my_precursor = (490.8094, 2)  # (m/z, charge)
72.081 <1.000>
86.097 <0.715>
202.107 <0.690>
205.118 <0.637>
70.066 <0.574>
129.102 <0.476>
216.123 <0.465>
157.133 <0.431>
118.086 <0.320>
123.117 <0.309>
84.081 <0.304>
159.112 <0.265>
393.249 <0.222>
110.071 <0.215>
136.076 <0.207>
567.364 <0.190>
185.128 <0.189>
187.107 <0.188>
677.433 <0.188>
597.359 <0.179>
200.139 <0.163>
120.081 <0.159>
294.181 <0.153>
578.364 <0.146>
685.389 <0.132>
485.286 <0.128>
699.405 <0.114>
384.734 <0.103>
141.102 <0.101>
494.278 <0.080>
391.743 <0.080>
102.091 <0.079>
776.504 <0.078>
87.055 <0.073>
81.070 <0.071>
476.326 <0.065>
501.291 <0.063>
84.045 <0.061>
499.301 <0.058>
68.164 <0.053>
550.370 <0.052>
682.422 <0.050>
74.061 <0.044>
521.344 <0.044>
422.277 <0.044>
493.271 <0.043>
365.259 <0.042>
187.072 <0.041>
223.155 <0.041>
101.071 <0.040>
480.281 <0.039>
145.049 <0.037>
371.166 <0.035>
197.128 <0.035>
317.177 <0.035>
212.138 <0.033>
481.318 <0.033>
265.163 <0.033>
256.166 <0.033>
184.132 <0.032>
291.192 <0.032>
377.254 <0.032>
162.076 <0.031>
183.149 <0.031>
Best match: ALAKPPVVSV
Match confidence: confident
Calculated monoisotopic mass: 979.6066 Da
Intensity explained: 54%
Cleavages seen: 8 of 9
Source protein: E1A-binding protein p400 (EP400, Q96L91)
Order not shown by the fragments: A1-L2
Matched peaks:
70.066	imm P
72.081	imm V
84.081	imm K-17
86.097	imm L/I
118.086	y(1)
157.133	a(2)
185.128	b(2)
187.107	y(2)-18
197.128	PV internal
200.139	AK internal
205.118	y(2)
256.166	b(3)
294.181	PPV internal
393.249	PPVV internal
422.277	KPPV internal
480.281	PPVVS internal
481.318	b(5)
550.370	a(6)
578.364	b(6)
597.359	y(6)
677.433	b(7)
776.504	b(8)

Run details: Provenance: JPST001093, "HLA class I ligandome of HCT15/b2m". The sample was taken from Homo sapiens. Proteolytic digestion was not part of the sample preparation. Analysis was carried out on Q Exactive.